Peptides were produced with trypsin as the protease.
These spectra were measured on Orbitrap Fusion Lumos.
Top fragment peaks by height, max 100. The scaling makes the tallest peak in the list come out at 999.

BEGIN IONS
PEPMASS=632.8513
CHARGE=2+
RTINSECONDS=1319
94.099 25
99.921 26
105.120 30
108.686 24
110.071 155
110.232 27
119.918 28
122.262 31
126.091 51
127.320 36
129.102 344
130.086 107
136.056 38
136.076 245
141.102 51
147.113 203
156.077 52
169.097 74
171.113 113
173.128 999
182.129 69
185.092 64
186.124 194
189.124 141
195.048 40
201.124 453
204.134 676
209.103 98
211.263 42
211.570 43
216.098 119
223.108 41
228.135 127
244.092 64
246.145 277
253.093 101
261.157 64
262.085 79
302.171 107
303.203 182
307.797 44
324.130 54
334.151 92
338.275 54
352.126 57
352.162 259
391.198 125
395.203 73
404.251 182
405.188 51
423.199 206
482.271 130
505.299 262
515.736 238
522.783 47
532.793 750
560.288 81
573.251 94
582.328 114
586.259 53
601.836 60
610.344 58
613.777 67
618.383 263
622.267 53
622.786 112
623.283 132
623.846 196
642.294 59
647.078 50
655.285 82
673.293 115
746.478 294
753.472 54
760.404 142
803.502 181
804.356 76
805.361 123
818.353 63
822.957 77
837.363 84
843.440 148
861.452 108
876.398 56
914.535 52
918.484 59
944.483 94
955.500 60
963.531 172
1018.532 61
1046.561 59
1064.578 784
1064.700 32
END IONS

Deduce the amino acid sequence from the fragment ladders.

The uncharged mass of the precursor at m/z 632.8513 (2+) is 1263.688 Da.

The y-ion series, read from the C-terminus, with a start of 19.018 (water plus a proton):
y1 147.113: +128.095 = K
y2 204.134: +57.021 = G
y3 303.203: +99.069 = V
y4 404.251: +101.048 = T
y5 505.299: +101.048 = T
y6 618.383: +113.084 = L/I
y7 803.502: +185.119 = K(+57.02)
y8 963.531: +160.029 = C(+57.02)
y9 1064.578: +101.047 = T
From the last y ion to the intact peptide (MH+): 200.12 = perhaps L/I + S, or T + V (order unknown)

Beginning at a proton (1.007), read the b ions from the N-terminus:
b2 201.124: +200.117 = perhaps L/I + S, or T + V (order unknown)
b3 302.171: +101.047 = T
b 760.404: +458.233 = a gap of unknown composition
b 861.452: +101.048 = T

Partial sequence: {200.117}TC[+57.0215]K[+57.0215]LTTVGK. L = Leu or Ile.

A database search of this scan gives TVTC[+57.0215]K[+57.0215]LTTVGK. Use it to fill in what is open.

Gap 200.117 -> TV (200.116)
Whole peptide: calculated 1263.686 Da, measured 1263.688.

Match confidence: fairly high, 90%
Peaks accounted for: [(147.11, "y1"), (204.13, "y2"), (303.20, "y3"), (404.25, "y4"), (505.30, "y5"), (618.38, "y6"), (803.50, "y7"), (963.53, "y8"), (482.27, "y8 2+"), (1064.58, "y9"), (532.79, "y9 2+"), (582.33, "y10 2+"), (201.12, "b2"), (302.17, "b3"), (760.40, "b6"), (861.45, "b7"), (129.10, "y1-H2O"), (130.09, "y1-NH3"), (186.12, "y2-H2O"), (1046.56, "y9-H2O"), (843.44, "b7-H2O"), (944.48, "b8-H2O"), (173.13, "a2"), (623.85, "precursor-H2O 2+"), (262.09, "internal TC[+57.0215]"), (560.29, "internal TC[+57.0215]K[+57.0215]L")]